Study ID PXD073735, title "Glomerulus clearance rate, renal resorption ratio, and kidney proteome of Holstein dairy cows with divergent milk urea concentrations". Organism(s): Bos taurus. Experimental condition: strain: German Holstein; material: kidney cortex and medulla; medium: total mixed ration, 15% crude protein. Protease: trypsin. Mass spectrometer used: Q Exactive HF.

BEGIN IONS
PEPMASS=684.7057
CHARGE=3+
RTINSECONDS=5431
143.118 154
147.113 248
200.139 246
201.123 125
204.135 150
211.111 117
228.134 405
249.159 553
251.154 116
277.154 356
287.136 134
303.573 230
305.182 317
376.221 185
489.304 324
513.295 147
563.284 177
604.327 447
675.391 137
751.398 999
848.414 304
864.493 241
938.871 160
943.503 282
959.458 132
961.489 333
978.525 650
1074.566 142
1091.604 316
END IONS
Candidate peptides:
  YLASGAIDGIINIFDIATGK (secure)
Modified residues: none
Elemental formula: C94H150N22O29
Calculated mass: 2051.0939 Da
Intensity explained: 84%
Protein match: Superkiller complex protein 8 (SKIC8, Q32LN7)
Protein positions: 162-181
Order not shown by the fragments: Y1-L2, A3-A6, I7-G9
Peak annotations:
ion	m/z
y_7	751.398
y_9	978.525
a_2	249.159
y_6	604.327
internal IN	228.134
b_2	277.154
b_10	961.489
y_5	489.304
y_3	305.182
y_10	1091.604
b_9	848.414
b_10-H2O	943.503
y_1	147.113
internal IN-CO	200.139
y_8	864.493
y_4	376.221
b_6	563.284
y_2	204.135
b_11	1074.566
internal ASGA	287.136